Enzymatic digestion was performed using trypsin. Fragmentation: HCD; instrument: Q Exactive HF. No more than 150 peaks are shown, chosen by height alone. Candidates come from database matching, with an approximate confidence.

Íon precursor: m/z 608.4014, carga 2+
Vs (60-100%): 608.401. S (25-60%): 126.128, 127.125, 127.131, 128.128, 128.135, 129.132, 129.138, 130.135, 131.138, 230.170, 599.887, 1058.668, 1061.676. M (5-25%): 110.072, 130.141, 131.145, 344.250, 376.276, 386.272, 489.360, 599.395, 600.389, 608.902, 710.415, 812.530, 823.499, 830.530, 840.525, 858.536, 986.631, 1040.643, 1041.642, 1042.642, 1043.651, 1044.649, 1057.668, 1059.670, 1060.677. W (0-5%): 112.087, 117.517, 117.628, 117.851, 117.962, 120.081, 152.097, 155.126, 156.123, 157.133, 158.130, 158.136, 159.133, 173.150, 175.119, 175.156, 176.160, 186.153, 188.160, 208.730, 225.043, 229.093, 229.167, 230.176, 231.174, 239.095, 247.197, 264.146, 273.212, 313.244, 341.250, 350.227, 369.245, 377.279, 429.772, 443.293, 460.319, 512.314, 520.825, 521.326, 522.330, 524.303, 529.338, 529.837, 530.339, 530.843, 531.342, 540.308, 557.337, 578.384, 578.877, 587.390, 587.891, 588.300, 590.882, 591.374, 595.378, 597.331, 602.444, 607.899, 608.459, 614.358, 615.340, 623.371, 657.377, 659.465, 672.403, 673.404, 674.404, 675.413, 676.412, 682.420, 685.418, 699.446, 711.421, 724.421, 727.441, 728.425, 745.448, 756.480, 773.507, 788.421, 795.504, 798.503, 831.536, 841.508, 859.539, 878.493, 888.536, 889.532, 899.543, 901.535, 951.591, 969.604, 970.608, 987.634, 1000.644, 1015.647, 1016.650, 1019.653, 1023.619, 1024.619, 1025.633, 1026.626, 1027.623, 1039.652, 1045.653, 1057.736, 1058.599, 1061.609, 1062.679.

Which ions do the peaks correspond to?
112.087 is imm R-17, 126.128 is tag reporter, 127.125 is tag reporter, 127.131 is tag reporter, 128.128 is tag reporter, 128.135 is tag reporter, 129.132 is tag reporter, 129.138 is tag reporter, 130.135 is tag reporter, 130.141 is tag reporter, 131.138 is tag reporter, 131.145 is tag reporter, 229.093 is int(GNG), 230.170 is whole tag, 231.174 is whole tag isotope, 376.276 is y1, 377.279 is y1 isotope, 386.272 is b1, 443.293 is b2, 489.360 is y2, 529.338 is a3, 530.339 is a3 isotope, 540.308 is b3-17, 557.337 is b3, 597.331 is b4-17, 599.395 is p-18^2+, 599.887 is p-17^2+, 600.389 is p-17^2+ isotope, 602.444 is y3, 608.401 is p^2+, 608.902 is p^2+ isotope, 614.358 is b4, 659.465 is y4, 699.446 is a5, 710.415 is b5-17, 711.421 is b5-17 isotope, 727.441 is b5, 756.480 is y5-17, 773.507 is y5, 812.530 is a6, 823.499 is b6-17, 830.530 is y6, 831.536 is y6 isotope, 840.525 is b6

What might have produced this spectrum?
1) [+229.1629]-RGNGLIK[+229.1629] [secure, 99%]

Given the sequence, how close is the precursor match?
The computed m/z is 608.4005; the error is therefore +1.4 ppm.

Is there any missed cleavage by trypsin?
missed=1; after R1.

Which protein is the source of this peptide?
Small ribosomal subunit protein uS9 (RPS16, P62249), residues 27 to 33.